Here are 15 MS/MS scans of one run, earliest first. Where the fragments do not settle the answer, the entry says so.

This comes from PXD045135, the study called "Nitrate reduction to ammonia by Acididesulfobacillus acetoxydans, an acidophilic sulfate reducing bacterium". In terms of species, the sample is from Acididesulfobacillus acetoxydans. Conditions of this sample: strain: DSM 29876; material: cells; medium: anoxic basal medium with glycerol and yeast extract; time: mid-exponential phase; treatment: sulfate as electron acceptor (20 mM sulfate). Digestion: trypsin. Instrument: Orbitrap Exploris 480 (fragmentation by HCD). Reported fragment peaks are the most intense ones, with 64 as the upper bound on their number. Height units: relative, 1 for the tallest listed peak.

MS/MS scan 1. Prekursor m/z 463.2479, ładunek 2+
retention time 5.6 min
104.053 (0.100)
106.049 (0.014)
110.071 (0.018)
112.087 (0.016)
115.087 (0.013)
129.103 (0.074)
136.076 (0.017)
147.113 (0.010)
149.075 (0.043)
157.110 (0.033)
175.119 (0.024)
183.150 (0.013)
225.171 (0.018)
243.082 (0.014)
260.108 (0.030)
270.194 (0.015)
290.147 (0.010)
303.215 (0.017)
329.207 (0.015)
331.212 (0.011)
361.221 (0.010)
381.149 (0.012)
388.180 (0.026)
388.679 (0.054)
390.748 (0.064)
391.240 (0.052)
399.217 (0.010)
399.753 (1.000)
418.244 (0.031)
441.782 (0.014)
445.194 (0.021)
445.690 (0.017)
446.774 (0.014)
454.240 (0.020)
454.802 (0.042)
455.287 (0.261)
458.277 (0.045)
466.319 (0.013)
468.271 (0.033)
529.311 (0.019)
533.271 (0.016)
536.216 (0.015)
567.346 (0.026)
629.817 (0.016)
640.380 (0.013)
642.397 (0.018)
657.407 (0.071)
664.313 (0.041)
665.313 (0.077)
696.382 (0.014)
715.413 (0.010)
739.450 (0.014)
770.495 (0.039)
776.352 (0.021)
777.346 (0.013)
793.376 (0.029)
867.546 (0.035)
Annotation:
mz,ion
175.119,y1
331.212,y3
468.271,y4
567.346,y5
696.382,y6
399.217,y7++
157.110,y1-H2O
454.240,precursor-H2O++
110.071,imm(H)
112.087,imm(R-NH3)
Candidates, best first:
1. AGTEVHGVR	strong
PTMs: none
Calculated monoisotopic mass: 924.4777 Da
Order not shown by the fragments: A1-G2, G7-V8

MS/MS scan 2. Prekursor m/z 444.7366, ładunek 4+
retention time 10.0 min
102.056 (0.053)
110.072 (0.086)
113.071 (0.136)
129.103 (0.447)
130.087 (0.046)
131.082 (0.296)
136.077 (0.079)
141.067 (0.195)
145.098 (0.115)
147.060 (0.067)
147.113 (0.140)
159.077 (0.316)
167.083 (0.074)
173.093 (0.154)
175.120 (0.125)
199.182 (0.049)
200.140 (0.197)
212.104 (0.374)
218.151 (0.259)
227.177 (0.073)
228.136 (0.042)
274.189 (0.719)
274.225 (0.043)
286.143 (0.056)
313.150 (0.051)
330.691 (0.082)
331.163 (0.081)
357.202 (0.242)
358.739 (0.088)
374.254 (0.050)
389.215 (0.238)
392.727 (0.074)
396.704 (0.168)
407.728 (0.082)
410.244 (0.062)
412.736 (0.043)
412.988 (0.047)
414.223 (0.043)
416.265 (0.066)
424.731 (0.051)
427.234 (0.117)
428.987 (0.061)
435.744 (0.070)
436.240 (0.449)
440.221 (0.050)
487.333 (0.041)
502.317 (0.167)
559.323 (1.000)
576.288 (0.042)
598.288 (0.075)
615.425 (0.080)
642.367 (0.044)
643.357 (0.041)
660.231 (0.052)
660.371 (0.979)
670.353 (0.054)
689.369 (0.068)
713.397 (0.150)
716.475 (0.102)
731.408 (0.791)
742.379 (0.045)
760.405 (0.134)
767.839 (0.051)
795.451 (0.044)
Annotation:
mz,ion
175.120,y1
416.265,y3
795.451,y6
389.215,y6-H2O++
742.379,y12-NH3++
102.056,imm(E)
110.072,imm(H)
Candidates, best first:
1. M[Oxidation]KESLTM[Oxidation]KEIHQIR	weak

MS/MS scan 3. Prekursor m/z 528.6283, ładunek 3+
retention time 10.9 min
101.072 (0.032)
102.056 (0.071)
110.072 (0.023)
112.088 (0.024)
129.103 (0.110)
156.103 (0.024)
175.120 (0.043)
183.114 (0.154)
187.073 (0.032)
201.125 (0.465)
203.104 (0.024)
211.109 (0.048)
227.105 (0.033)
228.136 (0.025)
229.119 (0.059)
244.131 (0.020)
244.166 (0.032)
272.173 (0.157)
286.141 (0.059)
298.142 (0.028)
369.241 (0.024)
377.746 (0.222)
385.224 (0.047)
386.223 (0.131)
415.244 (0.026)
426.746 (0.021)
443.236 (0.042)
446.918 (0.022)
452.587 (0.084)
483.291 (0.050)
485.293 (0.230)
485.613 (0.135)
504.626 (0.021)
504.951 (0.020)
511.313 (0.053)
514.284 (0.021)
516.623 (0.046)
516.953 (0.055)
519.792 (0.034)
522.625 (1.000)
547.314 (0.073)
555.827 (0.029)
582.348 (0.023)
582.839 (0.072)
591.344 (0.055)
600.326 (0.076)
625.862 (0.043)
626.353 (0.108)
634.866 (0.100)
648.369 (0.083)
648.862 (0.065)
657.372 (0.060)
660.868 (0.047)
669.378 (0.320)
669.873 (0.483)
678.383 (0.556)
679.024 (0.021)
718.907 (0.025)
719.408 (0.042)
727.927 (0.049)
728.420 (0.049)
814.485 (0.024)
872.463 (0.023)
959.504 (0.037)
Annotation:
mz,ion
175.120,y1
272.173,y2
377.746,y6++
555.827,y9++
591.344,y10++
634.866,y11++
678.383,y12++
452.587,y12+++
485.613,y13+++
229.119,b2
426.746,y7-NH3++
483.291,y8-NH3++
547.314,y9-NH3++
582.348,y10-H2O++
582.839,y10-NH3++
625.862,y11-H2O++
626.353,y11-NH3++
669.378,y12-H2O++
669.873,y12-NH3++
718.907,y13-H2O++
719.408,y13-NH3++
211.109,b2-H2O
298.142,b3-H2O
102.056,a1
201.125,a2
522.625,precursor-H2O+++
385.224,int IDR
101.072,imm(Q)
112.088,imm(R-NH3)
Candidates, best first:
1. EVSSAQIDRGRIPR	very strong
PTMs: none
Calculated monoisotopic mass: 1582.8540 Da
Order not shown by the fragments: Q6-D8, R9-I12

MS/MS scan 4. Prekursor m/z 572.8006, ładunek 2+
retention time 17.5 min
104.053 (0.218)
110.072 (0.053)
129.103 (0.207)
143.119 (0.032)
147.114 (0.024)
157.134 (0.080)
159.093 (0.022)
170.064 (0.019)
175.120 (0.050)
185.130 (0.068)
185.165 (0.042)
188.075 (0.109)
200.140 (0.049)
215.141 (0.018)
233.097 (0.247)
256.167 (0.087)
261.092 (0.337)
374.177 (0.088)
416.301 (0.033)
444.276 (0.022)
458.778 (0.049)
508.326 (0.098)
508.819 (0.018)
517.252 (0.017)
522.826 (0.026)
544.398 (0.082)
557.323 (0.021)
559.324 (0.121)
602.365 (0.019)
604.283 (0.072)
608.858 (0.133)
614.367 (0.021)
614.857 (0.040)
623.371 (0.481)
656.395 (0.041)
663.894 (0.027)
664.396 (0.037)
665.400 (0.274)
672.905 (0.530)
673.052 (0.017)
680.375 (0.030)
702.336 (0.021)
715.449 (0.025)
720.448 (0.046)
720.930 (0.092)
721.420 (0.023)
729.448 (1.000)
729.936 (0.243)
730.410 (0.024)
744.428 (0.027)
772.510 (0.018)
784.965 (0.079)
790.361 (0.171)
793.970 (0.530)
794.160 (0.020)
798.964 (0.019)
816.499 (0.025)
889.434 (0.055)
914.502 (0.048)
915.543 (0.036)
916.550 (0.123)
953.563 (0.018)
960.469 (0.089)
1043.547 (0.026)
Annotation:
mz,ion
175.120,y1
517.252,y5
604.283,y6
790.361,y7
889.434,y8
960.469,y9
185.130,b2
256.167,b3
157.134,a2
159.093,imm(W)
Candidates, best first:
1. AIAVWSNGGNR	strong
PTMs: none
Calculated monoisotopic mass: 1143.5785 Da
Order not shown by the fragments: A1-I2, N7-N10
Another precursor seems to contribute: MELVTESRLDKLRK (3+), giving y1 147.114, b2 261.092, b3 374.177, y3 416.301, y4 544.398, y6 772.510

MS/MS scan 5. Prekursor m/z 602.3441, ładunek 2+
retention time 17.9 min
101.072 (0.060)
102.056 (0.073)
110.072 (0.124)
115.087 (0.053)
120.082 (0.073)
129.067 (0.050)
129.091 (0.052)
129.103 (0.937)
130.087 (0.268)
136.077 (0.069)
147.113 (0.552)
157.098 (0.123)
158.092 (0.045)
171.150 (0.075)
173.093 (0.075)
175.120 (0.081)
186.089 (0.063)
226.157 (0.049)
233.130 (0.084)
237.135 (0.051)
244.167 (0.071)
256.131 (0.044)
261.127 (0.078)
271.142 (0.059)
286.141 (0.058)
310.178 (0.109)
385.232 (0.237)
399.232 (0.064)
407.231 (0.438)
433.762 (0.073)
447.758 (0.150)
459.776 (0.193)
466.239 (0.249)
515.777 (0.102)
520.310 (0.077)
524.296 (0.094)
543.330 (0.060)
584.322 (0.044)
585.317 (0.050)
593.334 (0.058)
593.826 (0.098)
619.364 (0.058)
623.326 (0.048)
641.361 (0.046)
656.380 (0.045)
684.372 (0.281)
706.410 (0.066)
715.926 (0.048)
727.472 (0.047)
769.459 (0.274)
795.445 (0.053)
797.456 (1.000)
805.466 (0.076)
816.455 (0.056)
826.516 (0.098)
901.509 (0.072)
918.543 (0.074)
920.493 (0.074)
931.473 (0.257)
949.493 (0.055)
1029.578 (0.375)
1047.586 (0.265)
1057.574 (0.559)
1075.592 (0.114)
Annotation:
mz,ion
147.113,y1
310.178,y2
407.231,y3
520.310,y4
805.466,y6
918.543,y7
459.776,y7++
1047.586,y8
524.296,y8++
157.098,b2
286.141,b3
684.372,b6
797.456,b7
399.232,b7++
447.758,b8++
1057.574,b9
130.087,y1-NH3
901.509,y7-NH3
1029.578,y8-H2O
129.103,a2
656.380,a6
769.459,a7
593.334,precursor-H2O++
593.826,precursor-NH3++
233.130,int PY-CO
261.127,int PY
102.056,imm(E)
136.077,imm(Y)
Candidates, best first:
1. GVEIRELPYK	very strong
PTMs: none
Calculated monoisotopic mass: 1202.6659 Da
Order not shown by the fragments: G1-V2, R5-E6

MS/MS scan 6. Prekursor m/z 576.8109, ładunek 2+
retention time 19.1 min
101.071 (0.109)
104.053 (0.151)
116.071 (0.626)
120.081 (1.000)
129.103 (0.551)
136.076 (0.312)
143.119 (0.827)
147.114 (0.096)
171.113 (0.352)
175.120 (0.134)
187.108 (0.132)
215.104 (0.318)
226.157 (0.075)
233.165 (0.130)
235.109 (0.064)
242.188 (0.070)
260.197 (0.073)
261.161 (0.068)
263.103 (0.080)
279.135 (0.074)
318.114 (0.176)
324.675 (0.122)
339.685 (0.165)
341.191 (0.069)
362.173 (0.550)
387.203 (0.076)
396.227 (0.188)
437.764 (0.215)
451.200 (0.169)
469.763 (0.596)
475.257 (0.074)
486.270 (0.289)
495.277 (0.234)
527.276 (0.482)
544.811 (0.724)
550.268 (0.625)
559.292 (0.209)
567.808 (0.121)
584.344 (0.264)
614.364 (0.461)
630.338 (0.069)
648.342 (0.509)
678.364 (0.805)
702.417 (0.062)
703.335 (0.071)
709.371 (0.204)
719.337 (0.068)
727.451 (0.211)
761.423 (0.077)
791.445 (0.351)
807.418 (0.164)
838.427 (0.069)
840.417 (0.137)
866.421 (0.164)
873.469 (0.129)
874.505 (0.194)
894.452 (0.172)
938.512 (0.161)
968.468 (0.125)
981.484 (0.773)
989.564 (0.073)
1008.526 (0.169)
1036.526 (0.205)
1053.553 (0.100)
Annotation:
mz,ion
175.120,y1
451.200,y3
550.268,y4
678.364,y5
339.685,y5++
791.445,y6
396.227,y6++
938.512,y7
469.763,y7++
1053.553,y8
527.276,y8++
215.104,b2
362.173,b3
475.257,b4
702.417,b6
387.203,y3-CH4SO
486.270,y4-CH4SO
614.364,y5-CH4SO
727.451,y6-CH4SO
437.764,y7-CH4SO++
1036.526,y8-NH3
495.277,y8-CH4SO++
187.108,a2
544.811,precursor-CH4SO++
567.808,precursor-H2O++
104.053,imm(M)
120.081,imm(F)
Candidates, best first:
1. VDFLKVM[Oxidation]ER	very strong
PTMs: oxidation on M7
Calculated monoisotopic mass: 1151.6009 Da
Order not shown by the fragments: M7-E8
Another precursor seems to contribute: FGYKNVMQIPKM[Oxidation]EK (3+), giving y1 147.114, y5 648.342, b6 709.371, y6 761.423, b7 840.417, b8 968.468

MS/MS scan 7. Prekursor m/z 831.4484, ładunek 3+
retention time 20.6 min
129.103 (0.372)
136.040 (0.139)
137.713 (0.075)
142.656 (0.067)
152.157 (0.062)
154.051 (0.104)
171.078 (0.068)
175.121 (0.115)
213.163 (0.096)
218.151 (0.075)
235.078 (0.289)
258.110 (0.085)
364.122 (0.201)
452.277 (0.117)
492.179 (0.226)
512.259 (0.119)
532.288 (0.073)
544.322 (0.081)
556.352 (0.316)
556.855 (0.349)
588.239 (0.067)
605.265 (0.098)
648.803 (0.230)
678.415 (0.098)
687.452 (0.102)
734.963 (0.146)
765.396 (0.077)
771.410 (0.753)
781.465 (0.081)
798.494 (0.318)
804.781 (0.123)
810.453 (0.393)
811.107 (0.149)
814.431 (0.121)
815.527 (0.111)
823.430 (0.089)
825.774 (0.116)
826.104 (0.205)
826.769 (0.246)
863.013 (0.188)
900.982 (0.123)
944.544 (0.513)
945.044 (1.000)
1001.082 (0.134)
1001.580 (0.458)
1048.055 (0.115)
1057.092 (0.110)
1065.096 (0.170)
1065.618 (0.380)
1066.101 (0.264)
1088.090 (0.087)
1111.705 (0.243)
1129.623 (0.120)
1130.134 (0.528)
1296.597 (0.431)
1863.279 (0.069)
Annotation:
mz,ion
175.121,y1
687.452,y6
815.527,y7
1111.705,y10
556.352,y10++
798.494,y15++
863.013,y16++
944.544,y17++
1001.082,y18++
1065.096,y19++
1129.623,y20++
235.078,b2
364.122,b3
492.179,b4
605.265,b5
171.078,b2-CH4SO
588.239,b5-NH3
825.774,precursor-NH3+++
258.110,int EGA
556.855,y10++ M+1
826.104,precursor-NH3+++ M+1
945.044,y17++ M+1
Candidates, best first:
1. SM[Oxidation]EQIYEGAIKDPAKQGTKLLR	strong
PTMs: oxidation on M2
Calculated monoisotopic mass: 2491.3105 Da
Order not shown by the fragments: S1-M2, G8-D12, P13-K15, G17-L21

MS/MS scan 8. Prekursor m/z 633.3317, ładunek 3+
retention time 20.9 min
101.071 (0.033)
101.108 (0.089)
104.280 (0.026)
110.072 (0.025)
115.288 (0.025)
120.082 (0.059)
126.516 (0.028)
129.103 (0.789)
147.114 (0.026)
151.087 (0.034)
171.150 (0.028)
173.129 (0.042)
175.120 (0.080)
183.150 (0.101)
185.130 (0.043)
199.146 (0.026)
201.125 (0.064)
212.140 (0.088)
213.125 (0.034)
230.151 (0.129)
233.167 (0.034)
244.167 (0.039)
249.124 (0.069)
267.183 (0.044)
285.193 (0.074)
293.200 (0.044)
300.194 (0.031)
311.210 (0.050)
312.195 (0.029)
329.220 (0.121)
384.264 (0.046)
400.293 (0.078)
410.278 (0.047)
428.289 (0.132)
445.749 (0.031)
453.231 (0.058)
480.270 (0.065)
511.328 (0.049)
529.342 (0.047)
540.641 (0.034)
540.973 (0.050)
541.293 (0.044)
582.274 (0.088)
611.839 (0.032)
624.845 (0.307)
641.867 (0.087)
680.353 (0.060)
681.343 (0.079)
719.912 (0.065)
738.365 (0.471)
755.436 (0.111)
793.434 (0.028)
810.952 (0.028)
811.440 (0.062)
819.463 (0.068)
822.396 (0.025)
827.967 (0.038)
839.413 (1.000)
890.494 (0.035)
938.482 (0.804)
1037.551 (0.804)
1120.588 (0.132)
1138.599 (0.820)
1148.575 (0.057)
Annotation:
mz,ion
175.120,y1
480.270,y4
680.353,y6
793.434,y7
890.494,y8
445.749,y8++
811.440,y16++
541.293,y16+++
249.124,a2
101.108,imm(K)
110.072,imm(H)
120.082,imm(F)
Candidates, best first:
1. EFPGGKAFSSPLAEPHAR	strong
PTMs: none
Calculated monoisotopic mass: 1896.9482 Da
Order not shown by the fragments: E1-F2, P3-S10, A13-E14, P15-A17
Another precursor seems to contribute: KTVVTGVEMFR (2+), giving b2 230.151, b3 329.220, b4 428.289, y3 453.231, b5 529.342, y4 582.274, y5 681.343, y6 738.365, y7 839.413, y8 938.482, y9 1037.551, y10 1138.599

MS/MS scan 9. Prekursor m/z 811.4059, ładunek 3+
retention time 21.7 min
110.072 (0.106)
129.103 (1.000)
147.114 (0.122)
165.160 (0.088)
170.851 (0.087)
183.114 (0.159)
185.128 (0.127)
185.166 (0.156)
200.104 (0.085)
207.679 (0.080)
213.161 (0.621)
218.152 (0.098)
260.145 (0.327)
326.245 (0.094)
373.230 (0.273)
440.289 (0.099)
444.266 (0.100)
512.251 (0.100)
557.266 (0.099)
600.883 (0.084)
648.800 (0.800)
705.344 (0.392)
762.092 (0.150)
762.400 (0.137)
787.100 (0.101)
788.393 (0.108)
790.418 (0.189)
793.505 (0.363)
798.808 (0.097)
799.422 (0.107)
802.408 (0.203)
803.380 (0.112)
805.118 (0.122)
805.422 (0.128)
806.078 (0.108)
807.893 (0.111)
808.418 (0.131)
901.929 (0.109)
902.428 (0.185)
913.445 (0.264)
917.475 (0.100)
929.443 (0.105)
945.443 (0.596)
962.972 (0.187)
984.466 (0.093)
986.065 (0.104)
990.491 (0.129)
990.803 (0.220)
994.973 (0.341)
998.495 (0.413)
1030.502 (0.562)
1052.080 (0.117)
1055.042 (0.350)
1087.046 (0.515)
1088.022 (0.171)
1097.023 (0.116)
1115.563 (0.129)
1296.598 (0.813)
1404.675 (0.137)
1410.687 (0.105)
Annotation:
mz,ion
557.266,y9++
807.893,y14++
901.929,y16++
945.443,y17++
994.973,y18++
1030.502,y19++
1087.046,y20++
260.145,b2
373.230,b3
444.266,b4
913.445,y17-CH4SO++
998.495,y19-CH4SO++
1055.042,y20-CH4SO++
805.422,precursor-H2O+++
902.428,y16++ M+1
Candidates, best first:
1. MKIAVSSTGTTLESTM[Oxidation]DQRFGR	strong
PTMs: oxidation on M16
Calculated monoisotopic mass: 2431.1835 Da
Order not shown by the fragments: M1-K2, S7-T8, G9-E13, S14-R22

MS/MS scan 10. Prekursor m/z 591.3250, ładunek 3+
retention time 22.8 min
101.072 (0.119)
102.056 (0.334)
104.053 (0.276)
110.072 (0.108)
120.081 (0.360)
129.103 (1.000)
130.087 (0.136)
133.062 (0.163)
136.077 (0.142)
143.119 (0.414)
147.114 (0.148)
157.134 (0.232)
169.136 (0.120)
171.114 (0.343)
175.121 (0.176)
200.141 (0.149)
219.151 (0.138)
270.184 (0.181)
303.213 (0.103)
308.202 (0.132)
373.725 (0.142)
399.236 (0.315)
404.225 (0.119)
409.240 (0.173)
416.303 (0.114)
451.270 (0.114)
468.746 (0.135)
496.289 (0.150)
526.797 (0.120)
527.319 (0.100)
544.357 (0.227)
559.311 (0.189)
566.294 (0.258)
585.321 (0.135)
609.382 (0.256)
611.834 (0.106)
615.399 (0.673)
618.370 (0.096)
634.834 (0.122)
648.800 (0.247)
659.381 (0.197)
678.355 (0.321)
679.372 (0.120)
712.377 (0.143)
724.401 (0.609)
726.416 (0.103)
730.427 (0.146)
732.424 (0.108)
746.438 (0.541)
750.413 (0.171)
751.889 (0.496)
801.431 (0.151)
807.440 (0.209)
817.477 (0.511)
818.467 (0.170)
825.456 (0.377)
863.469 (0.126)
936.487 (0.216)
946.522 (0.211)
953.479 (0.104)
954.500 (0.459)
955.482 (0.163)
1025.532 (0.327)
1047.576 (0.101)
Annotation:
mz,ion
712.377,y6
825.456,y7
526.797,y9++
634.834,y11++
678.355,y12++
751.889,y13++
801.431,y14++
171.114,b2
270.184,b3
807.440,y7-H2O
404.225,y7-H2O++
936.487,y8-NH3
468.746,y8-NH3++
399.236,b4-H2O
143.119,a2
585.321,precursor-H2O+++
101.072,imm(Q)
110.072,imm(H)
120.081,imm(F)
Candidates, best first:
1. GLVFSTDVQIHKQGKD	strong
PTMs: none
Calculated monoisotopic mass: 1770.9264 Da
Order not shown by the fragments: G1-L2, T6-D7, V8-Q9, H11-D16
Another precursor seems to contribute: RIEPLDTEAMAQIRK (3+), giving y1 147.114, y2 303.213, y3 416.303, b4 496.289, y4 544.357, y5 615.399, b6 724.401, y6 746.438, y7 817.477, y8 946.522, b8 954.500, b9 1025.532

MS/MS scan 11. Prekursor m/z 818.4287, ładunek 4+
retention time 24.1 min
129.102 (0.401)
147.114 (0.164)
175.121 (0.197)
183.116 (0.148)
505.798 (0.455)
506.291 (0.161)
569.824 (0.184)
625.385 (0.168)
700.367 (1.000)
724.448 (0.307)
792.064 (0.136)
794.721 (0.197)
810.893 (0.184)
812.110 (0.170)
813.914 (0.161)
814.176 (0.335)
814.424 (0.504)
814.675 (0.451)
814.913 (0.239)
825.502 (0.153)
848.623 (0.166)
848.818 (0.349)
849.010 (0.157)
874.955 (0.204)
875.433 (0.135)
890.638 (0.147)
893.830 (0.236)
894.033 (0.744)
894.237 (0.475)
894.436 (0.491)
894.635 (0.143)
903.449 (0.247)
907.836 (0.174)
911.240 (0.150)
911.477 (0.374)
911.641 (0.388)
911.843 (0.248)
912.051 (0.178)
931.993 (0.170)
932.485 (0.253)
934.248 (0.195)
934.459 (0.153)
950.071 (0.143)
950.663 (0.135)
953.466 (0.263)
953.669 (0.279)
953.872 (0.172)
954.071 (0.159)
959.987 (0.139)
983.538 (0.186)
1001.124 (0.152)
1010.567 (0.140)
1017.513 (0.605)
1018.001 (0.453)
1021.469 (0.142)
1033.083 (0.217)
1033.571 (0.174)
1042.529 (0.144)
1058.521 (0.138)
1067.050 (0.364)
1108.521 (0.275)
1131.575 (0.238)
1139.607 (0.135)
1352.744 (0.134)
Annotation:
mz,ion
147.114,y1
1021.469,y10
1108.521,y11
810.893,y16++
874.955,y17++
903.449,y18++
959.987,y19++
1017.513,y20++
1067.050,y21++
625.385,b7
724.448,b8
825.502,b9
1010.567,b11
505.798,b11++
569.824,b12++
1352.744,b14
129.102,y1-H2O
894.436,y18-H2O++
1058.521,y21-NH3++
813.914,precursor-H2O++++
814.176,precursor-NH3++++
814.424,precursor-NH3++++ M+1
814.675,precursor-NH3++++ M+2
Candidates, best first:
1. ALRGVAGVTNAQVDLGKNEAVVSGSAGRDEMAK	strong
PTMs: none
Calculated monoisotopic mass: 3269.6786 Da
Order not shown by the fragments: A1-G7, N10-A11, N18-V22, G24-A32

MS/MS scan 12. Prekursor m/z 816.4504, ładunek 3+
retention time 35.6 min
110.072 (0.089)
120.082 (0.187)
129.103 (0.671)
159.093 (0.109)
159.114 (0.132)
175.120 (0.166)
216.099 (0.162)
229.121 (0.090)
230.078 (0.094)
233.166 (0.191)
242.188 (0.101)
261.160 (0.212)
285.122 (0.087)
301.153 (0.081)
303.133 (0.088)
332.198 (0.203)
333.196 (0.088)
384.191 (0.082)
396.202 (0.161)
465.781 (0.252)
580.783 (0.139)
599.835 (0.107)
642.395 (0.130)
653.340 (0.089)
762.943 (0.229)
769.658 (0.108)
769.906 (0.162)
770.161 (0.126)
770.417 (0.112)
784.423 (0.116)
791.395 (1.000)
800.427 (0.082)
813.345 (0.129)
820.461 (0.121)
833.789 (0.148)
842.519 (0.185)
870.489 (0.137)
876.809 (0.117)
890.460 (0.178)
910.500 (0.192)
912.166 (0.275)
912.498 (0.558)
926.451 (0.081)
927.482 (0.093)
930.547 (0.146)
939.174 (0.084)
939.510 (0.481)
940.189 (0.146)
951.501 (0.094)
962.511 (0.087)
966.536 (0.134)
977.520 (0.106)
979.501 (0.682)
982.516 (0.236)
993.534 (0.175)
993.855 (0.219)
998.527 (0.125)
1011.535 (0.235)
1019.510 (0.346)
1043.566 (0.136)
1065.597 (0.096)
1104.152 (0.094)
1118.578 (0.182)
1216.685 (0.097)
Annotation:
mz,ion
175.120,y1
791.395,y7
396.202,y7++
890.460,y8
1019.510,y9
1118.578,y10
951.501,y18++
261.160,b2
332.198,b3
1216.685,b12
599.835,b12-H2O++
820.461,b16-NH3++
233.166,a2
120.082,imm(F)
Candidates, best first:
1. IFALTGKVNNTGLVEVPMGMSLR	strong
PTMs: none
Calculated monoisotopic mass: 2446.3076 Da
Order not shown by the fragments: I1-F2, L4-T5, G6-G12, P17-L22

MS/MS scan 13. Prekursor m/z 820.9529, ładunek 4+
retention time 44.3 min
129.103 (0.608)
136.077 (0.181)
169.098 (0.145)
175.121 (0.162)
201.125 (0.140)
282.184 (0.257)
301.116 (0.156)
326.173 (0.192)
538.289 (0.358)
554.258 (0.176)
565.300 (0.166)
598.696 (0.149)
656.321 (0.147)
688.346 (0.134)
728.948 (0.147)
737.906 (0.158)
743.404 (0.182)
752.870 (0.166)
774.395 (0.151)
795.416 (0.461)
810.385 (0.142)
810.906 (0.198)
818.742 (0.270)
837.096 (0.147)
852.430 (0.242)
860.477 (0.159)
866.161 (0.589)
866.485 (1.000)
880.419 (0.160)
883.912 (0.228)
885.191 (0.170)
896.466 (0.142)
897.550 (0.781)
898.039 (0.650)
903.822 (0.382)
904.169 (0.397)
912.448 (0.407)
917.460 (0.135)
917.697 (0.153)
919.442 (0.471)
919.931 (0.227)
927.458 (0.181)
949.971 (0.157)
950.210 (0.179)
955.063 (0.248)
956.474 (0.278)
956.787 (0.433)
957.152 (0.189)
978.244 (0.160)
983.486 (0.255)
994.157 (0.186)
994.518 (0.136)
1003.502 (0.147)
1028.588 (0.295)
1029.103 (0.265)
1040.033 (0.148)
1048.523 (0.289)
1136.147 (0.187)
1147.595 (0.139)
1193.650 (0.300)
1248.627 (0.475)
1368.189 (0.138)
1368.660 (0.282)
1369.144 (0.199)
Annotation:
mz,ion
175.121,y1
897.550,y16++
598.696,y16+++
955.063,y17++
1028.588,y18++
1136.147,y20++
1193.650,y21++
866.161,y23+++
301.116,b3
554.258,b6-H2O
Candidates, best first:
1. GENATVLPLDTNFDPQLATALRTLQAKINR	strong
PTMs: none
Calculated monoisotopic mass: 3279.7575 Da
Order not shown by the fragments: G1-N3, A4-L7, P8-L9, T11-N12, P15-N29

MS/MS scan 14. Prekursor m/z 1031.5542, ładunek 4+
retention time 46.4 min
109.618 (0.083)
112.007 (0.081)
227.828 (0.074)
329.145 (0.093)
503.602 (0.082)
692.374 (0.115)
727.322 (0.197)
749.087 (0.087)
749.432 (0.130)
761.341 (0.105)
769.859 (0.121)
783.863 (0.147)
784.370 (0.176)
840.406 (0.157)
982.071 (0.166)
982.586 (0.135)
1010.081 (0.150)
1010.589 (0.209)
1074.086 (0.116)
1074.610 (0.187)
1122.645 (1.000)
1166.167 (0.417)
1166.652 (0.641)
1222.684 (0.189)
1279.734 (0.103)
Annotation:
mz,ion
692.374,y6
1010.081,y19++
1074.086,y21++
1122.645,y22++
1166.167,y23++
1222.684,y24++
727.322,b13++
783.863,b14++
840.406,b15++
784.370,b14++ M+1
1010.589,y19++ M+1
Candidates, best first:
1. GPDGGIYRETYDELILSPGAGPLRPPIPGLSELPSFSVR	weak

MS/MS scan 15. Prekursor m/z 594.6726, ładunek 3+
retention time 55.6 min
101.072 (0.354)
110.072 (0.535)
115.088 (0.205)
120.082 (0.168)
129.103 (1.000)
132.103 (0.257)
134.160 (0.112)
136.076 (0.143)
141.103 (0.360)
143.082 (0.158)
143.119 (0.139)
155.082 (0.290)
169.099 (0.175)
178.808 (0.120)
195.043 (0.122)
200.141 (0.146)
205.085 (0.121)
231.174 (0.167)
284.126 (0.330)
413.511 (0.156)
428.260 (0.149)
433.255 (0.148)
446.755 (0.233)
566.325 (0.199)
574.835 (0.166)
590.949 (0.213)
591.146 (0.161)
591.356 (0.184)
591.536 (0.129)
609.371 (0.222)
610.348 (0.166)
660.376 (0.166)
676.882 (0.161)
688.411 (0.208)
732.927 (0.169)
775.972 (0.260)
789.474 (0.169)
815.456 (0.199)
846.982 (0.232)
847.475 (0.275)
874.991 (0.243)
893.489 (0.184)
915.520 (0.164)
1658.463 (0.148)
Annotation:
mz,ion
205.085,y2
815.456,y7
732.927,b13++
789.474,b14++
846.982,b15++
847.475,y15-NH3++
101.072,imm(Q)
Candidates, best first:
1. ADGRLVNQIVRELLDA	strong
PTMs: none
Calculated monoisotopic mass: 1780.9795 Da
Order not shown by the fragments: A1-I9, V10-L13